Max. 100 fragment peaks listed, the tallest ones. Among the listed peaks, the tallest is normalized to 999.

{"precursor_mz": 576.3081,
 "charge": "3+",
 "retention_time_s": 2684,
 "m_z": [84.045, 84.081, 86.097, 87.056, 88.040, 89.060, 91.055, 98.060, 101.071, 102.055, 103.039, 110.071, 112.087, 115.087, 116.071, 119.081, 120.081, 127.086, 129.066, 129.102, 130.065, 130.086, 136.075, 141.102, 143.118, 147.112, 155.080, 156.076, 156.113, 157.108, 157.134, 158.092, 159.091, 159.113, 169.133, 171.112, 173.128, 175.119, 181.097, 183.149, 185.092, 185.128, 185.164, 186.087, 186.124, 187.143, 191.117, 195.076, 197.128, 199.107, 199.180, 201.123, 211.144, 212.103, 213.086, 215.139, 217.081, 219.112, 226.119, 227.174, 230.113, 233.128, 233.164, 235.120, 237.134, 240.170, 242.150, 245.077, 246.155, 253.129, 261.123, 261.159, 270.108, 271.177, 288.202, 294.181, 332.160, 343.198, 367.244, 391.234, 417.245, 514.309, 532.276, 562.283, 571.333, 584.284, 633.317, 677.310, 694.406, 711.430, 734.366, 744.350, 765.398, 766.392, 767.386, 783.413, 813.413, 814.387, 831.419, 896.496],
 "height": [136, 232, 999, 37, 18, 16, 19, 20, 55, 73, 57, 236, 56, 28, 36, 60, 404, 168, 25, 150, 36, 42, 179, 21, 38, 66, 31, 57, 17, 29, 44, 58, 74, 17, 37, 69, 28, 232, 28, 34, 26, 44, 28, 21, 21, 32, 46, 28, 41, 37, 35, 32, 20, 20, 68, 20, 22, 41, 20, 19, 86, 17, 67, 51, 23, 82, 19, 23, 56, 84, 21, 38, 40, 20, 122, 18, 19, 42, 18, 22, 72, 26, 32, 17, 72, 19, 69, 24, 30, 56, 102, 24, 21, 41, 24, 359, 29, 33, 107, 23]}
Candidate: RPLFGPDLPTTDEIR 99%
Precursor mass error: -1.5 ppm | Cleavages seen: 11 of 14
Ion assignments: [(84.045, "E-18 immonium"), (86.097, "L/I immonium"), (88.040, "D immonium"), (102.055, "E immonium"), (112.087, "R-17 immonium"), (120.081, "F immonium"), (127.086, "internal GP-28"), (155.080, "internal GP"), (157.108, "y1-18"), (158.092, "y1-17"), (171.112, "internal PT-28"), (175.119, "y1"), (181.097, "internal PT-18"), (183.149, "internal PL-28"), (185.092, "internal PD-28"), (199.107, "internal PT"), (211.144, "internal PL"), (213.086, "internal PD"), (217.081, "internal TD"), (233.164, "internal LF-28"), (237.134, "b2-17"), (245.077, "internal DE"), (261.159, "internal LF"), (270.108, "internal GPD"), (271.177, "y2-17"), (288.202, "y2"), (367.244, "b3"), (417.245, "y3"), (514.309, "b4"), (532.276, "y4"), (571.333, "b5"), (633.317, "y5"), (734.366, "y6"), (765.398, "b7-18"), (766.392, "b7-17"), (783.413, "b7"), (813.413, "y7-18"), (814.387, "y7-17"), (831.419, "y7"), (896.496, "b8")]

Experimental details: Cleaved with trypsin. The peptide ions were fragmented by HCD.